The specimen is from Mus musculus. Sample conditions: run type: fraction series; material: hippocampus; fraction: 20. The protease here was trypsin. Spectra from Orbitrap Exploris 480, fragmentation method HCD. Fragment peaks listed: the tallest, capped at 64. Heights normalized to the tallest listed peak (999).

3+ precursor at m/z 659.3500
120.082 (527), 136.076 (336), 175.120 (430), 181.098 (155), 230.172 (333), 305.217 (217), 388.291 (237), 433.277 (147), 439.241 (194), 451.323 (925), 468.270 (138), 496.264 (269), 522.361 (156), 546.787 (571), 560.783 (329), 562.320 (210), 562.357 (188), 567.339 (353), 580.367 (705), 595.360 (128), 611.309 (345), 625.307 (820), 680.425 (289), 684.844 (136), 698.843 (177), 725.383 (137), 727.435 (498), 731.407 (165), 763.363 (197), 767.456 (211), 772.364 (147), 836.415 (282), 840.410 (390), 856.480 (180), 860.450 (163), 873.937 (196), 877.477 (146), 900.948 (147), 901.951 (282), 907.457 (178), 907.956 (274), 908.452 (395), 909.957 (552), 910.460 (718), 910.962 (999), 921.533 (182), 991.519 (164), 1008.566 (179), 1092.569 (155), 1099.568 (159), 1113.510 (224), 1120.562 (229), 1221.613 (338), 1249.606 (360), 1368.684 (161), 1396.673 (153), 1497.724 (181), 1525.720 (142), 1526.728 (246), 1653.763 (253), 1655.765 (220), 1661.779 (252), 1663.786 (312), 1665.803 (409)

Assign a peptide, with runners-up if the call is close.
[TMTpro]-RGETENEEFEK[TMTpro] - firm

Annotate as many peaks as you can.
* 120.082 = immonium F
* 305.217 = tag ion
* 439.241 = b5++
* 451.323 = y1
* 496.264 = b6++
* 560.783 = b7++
* 562.357 = y2-H2O
* 580.367 = y2
* 625.307 = b8++
* 698.843 = b9++
* 727.435 = y3
* 731.407 = b4-NH3
* 763.363 = b10++
* 856.480 = y4
* 860.450 = b5-NH3
* 877.477 = b5
* 991.519 = b6
* 1092.569 = a7
* 1099.568 = y6
* 1120.562 = b7
* 1221.613 = a8
* 1249.606 = b8
* 1368.684 = a9
* 1396.673 = b9
* 1497.724 = y10-H2O
* 1525.720 = b10
* 1526.728 = b10 isotope

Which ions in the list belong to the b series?
b5, b6, b7, b8, b9 and b10.